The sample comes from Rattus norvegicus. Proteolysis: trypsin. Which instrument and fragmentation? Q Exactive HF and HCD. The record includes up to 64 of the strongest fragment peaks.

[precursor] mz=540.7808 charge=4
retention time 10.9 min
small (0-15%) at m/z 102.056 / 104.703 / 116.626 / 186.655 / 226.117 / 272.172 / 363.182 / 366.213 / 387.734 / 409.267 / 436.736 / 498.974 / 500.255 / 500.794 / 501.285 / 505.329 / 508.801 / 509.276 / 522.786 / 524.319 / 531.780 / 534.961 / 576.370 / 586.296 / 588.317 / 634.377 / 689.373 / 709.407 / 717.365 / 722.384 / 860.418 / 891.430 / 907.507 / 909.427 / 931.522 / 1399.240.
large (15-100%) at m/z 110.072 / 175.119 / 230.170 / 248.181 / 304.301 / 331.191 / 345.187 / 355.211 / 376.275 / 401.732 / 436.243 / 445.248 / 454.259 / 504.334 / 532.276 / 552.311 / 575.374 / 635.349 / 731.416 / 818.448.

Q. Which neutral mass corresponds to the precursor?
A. 2159.094 Da [(m/z − 1.00728) × 4].

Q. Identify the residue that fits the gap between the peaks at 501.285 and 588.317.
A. Spacing 87.032 -> serine (S), residue mass 87.032.

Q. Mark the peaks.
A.
  102.056 imm E
  110.072 imm H
  175.119 y1
  230.170 cleaved tag
  272.172 y2
  355.211 y6^2
  445.248 y8-H2O^2
  454.259 y8^2
  501.285 b3
  522.786 y9^2
  588.317 b4
  635.349 y11^2
  709.407 y6
  717.365 b5
  722.384 y13^2
  891.430 b7
  907.507 y8

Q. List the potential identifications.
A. (+229.16)-SPSSESSPQHPTPPSRPR [high]

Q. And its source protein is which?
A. Dual specificity mitogen-activated protein kinase kinase 7 (Map2k7, Q4KSH7), residues 55 to 72.

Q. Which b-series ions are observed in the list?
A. b3, b4, b5 and b7.

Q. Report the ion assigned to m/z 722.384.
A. The peak at m/z 722.384 belongs to y13^2, i.e. the last 13 residues (SSPQHPTPPSRPR), charge 2+.